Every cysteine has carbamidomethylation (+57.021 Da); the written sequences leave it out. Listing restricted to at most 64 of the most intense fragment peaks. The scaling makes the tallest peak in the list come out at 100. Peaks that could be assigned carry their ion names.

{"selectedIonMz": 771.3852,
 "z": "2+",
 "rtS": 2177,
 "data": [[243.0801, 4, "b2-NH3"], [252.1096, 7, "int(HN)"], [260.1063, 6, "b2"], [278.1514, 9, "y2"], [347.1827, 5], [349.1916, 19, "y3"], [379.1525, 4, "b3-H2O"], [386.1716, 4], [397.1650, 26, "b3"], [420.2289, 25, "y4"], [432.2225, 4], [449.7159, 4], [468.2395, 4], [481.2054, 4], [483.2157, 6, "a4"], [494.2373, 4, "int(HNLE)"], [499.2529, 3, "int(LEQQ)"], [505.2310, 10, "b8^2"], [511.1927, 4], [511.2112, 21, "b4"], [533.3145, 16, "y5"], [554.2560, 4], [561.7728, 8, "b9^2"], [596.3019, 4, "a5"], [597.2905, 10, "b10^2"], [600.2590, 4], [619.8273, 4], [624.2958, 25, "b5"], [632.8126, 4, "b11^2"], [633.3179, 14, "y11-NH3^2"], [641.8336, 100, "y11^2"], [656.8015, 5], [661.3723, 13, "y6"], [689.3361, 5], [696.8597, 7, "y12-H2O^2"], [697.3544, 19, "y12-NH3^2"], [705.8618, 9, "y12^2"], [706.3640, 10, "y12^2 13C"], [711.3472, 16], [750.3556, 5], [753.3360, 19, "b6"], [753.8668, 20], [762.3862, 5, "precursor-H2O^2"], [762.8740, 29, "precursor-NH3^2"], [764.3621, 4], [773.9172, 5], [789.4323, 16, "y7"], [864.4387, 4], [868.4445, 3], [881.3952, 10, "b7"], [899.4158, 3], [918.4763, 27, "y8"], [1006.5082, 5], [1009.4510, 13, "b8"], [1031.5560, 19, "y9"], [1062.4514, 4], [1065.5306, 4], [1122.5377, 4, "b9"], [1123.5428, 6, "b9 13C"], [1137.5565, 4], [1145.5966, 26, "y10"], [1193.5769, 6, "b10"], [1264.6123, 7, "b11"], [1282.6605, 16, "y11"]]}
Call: MQHNLEQQLAAMK
Reliability: 99%
Close rivals: none found
Elemental formula: C64H108N20O20S2
Precursor mass error: +4.4 ppm
Matched intensity: 82%
Bond coverage: 11 of 12
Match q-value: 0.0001
Neutral mass: 1540.756 Da

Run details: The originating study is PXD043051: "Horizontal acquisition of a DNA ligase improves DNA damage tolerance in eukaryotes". The sample comes from Adineta vaga. Recorded for this sample: material: whole animal soluble protein extract. Digest: trypsin. Which instrument? timsTOF Pro.